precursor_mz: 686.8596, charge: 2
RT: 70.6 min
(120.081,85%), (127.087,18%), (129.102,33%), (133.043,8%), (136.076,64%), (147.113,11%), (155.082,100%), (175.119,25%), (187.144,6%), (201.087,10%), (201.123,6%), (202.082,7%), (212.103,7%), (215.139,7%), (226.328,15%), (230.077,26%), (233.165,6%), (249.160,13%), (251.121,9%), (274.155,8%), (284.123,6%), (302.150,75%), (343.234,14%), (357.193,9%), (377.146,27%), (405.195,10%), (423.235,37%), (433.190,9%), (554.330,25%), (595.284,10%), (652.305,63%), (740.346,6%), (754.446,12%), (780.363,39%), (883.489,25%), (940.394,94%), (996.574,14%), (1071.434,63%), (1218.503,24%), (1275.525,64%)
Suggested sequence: NDFIESLPNPVK (confidence 99%)
Mods: none
Chemical formula: C62H97N15O20
Calculated mass: 1371.7034 Da
Precursor mass error: +0.9 ppm
Matched intensity: 26%
Backbone bonds with an ion: 7 of 11
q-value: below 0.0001
Neutral mass: 1371.705 Da
Order taken from the database: N1-D2, S6-L7, P8-N9, P10-V11
Fragment assignments: y(1) +K (147.113) | y(3) +PV (343.234) | y(5) +PN (554.330) | y(7) +SL (754.446) | y(8) +E (883.489) | y(9) +I (996.574) | b(2) +ND (230.077) | b(3) +F (377.146) | y(1)-H2O (129.102) | a(2) (202.082) | imm. F (120.081)

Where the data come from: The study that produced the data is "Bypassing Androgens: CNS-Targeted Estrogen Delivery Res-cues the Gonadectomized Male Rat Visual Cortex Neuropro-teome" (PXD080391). The analysed material came from Rattus norvegicus. Proteins were digested with trypsin. Spectrometer: Orbitrap Exploris 480.